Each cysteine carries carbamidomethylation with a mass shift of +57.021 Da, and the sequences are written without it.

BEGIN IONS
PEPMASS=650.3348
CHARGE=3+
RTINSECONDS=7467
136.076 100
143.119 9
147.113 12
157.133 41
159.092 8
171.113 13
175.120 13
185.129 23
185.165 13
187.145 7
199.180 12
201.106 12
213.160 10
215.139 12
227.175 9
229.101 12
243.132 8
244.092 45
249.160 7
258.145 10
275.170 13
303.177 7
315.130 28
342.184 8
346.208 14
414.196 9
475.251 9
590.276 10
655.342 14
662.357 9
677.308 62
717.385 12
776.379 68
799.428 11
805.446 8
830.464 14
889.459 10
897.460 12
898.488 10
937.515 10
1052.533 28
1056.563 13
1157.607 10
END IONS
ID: DQAVQLLEYLVSDEAQK (0.99)
Mods: none; Formula: C85H137N21O31; Error: +1.9 ppm; Bond coverage: 13 of 16; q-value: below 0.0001; Taxon: Paracoccus denitrificans
Ion assignments: 136.076 (Y immonium); 143.119 (internal-AV-CO); 147.113 (y_1); 171.113 (internal-AV); 185.165 (internal-LV-CO); 199.180 (internal-LL-CO); 213.160 (internal-LV); 215.139 (internal-LE-CO); 227.175 (internal-LL); 243.132 (internal-LE); 244.092 (b_2); 258.145 (y_2-NH3); 275.170 (y_2); 315.130 (b_3); 346.208 (y_3); 414.196 (b_4); 475.251 (y_4); 590.276 (y_5); 655.342 (b_6); 677.308 (y_6); 776.379 (y_7); 889.459 (y_8); 897.460 (b_8); 1052.533 (y_9)

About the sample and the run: Derived from Paracoccus denitrificans PD1222. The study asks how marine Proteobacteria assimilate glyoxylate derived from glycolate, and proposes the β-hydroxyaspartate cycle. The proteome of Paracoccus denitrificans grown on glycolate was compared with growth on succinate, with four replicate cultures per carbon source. Recorded for this sample: strain: PD1222; material: cells; time: mid-exponential phase; extract: SDS lysate, tryptic peptides (SP3). The protein sample was treated with trypsin for digestion. These spectra were measured on Q Exactive.